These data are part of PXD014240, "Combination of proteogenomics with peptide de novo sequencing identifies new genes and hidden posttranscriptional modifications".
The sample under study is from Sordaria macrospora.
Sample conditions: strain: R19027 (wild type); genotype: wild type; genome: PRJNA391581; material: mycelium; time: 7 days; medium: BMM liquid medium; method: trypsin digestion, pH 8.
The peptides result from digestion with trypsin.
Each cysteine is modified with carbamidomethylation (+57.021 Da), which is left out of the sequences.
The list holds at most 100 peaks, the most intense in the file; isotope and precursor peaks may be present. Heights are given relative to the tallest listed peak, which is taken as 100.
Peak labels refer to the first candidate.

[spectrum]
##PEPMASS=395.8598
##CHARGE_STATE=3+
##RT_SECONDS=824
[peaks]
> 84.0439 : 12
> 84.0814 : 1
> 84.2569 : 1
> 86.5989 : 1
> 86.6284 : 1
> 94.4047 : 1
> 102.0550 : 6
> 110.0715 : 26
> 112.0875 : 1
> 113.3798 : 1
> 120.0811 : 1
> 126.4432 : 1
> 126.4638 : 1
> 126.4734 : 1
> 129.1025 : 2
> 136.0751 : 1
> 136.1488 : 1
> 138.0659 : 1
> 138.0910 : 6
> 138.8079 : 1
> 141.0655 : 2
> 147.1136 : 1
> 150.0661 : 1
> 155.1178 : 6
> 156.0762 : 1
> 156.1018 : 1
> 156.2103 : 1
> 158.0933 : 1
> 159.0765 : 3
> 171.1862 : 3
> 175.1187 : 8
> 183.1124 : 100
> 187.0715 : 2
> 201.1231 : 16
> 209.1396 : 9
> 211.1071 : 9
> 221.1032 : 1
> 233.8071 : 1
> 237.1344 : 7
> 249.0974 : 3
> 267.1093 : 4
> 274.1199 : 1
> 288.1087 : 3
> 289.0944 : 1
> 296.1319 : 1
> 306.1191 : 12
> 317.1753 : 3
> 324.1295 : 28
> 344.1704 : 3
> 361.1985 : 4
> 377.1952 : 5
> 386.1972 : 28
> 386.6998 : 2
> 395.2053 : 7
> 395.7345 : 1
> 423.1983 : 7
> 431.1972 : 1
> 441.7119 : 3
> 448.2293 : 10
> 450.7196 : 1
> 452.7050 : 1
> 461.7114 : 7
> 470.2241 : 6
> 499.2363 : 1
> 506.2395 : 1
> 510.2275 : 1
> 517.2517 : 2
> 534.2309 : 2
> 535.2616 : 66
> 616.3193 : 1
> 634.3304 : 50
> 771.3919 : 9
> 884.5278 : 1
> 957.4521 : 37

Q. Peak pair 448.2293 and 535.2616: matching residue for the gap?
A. The step is 87.0323; serine (S) has residue mass 87.0320 and matches it.

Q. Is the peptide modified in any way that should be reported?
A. No.

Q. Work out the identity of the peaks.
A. 175.1187 y1 +R, 361.1985 y2 +W, 448.2293 y3 +S, 535.2616 y4 +S, 634.3304 y5 +V, 771.3919 y6 +H, 386.1972 y6(2+), 450.7196 y7(2+) +E, 957.4521 y8 +G, 158.0933 y1-NH3, 344.1704 y2-NH3, 517.2517 y4-H2O, 616.3193 y5-H2O, 377.1952 y6-H2O(2+), 441.7119 y7-H2O(2+), 470.2241 y8-H2O(2+), 211.1071 b2-H2O, 534.2309 b5-H2O, 102.0550 a1, 201.1231 a2, 159.0765 int GE-CO, 187.0715 int GE, 209.1396 int HV-CO, 237.1344 int HV, 249.0974 int EH-H2O, 267.1093 int EH, 274.1199 int SW, 306.1191 int GEH-H2O, 324.1295 int GEH, 423.1983 int VGEH, 84.0439 imm E-H2O, 110.0715 imm H, 112.0875 imm R-NH3, 386.6998 y6(2+)+i

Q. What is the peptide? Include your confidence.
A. EVGEHVSSWR 0.99